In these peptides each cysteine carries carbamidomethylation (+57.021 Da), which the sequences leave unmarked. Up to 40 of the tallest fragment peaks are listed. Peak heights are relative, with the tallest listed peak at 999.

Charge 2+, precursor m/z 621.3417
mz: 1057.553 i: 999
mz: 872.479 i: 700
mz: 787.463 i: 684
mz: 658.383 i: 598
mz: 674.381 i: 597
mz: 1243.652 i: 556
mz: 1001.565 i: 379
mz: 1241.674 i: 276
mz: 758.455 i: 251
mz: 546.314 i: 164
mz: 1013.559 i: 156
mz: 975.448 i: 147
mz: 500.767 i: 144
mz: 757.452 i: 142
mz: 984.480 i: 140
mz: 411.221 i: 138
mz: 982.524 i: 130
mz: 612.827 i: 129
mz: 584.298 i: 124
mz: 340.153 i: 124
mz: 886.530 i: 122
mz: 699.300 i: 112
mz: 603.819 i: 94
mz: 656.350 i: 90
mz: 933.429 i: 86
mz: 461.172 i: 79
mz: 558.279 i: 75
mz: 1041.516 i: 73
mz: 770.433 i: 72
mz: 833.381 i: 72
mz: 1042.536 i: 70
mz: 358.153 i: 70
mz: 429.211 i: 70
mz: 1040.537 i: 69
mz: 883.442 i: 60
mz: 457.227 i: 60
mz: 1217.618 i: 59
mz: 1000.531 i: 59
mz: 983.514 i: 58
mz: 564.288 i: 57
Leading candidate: AIGQDVEAVLAR
Match confidence: 99%
Chemical formula: C53H92N16O18; Calculated monoisotopic mass: 1240.6776 Da; Share of listed intensity explained: 43%; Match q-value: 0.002; Taxon: Periconia digitata; Precursor neutral mass: 1240.669 Da; Cleavage: one end was not made by the enzyme; Order not fixed by the main ion series: A1-I2, E7-V9, L10-R12
Annotation:
500.767	y9++
584.298	b6
612.827	precursor-NH3++
658.383	y6
757.452	y7
872.479	y8
883.442	b9
982.524	y9-H2O
983.514	y9-NH3
1000.531	y9
1040.537	y10-NH3
1057.553	y10
1241.674	precursor

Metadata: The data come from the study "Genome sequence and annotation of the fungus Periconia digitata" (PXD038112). The biological source of the sample is Periconia digitata. The peptides come from proteins digested with trypsin. The instrument was timsTOF Pro.